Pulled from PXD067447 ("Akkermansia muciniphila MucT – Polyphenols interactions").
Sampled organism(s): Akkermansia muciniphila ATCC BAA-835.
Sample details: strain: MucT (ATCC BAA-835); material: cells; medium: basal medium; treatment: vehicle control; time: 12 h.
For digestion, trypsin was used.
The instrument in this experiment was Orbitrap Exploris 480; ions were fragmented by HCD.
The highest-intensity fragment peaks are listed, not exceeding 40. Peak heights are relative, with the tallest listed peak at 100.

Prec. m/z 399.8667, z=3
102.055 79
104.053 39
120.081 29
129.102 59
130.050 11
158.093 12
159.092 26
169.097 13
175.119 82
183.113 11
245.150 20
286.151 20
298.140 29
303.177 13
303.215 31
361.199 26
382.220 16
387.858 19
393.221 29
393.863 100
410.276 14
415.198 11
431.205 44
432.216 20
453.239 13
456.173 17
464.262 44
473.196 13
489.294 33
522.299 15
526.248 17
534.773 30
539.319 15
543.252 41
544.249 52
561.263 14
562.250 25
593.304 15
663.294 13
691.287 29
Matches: {"EYRMEWKR": 0.99}
Modified residues: none
Theoretical neutral mass: 1196.5761 Da
Precursor error: +1.8 ppm
Matched intensity: 50%
Cleavages seen: 5 of 7
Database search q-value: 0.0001
From protein: GCN5-related N-acetyltransferase (Amuc_0469, B2UNT7)
Protein positions: 137-144
Measured neutral mass: 1196.578 Da
Order not fixed by the main ion series: R3-E5
Matched peaks: prec-18(3+) (393.863), y(1) (175.119), a(1) (102.055), b(3)-18 (431.205), Imm-M (104.053), y(3) (489.294), y(2) (303.215), y(7)(2+) (534.773), b(5)-18 (691.287), Imm-W (159.092), b(4)-18 (562.250), y(3)(2+) (245.150), y(6)(2+) (453.239), y(1)-17 (158.093)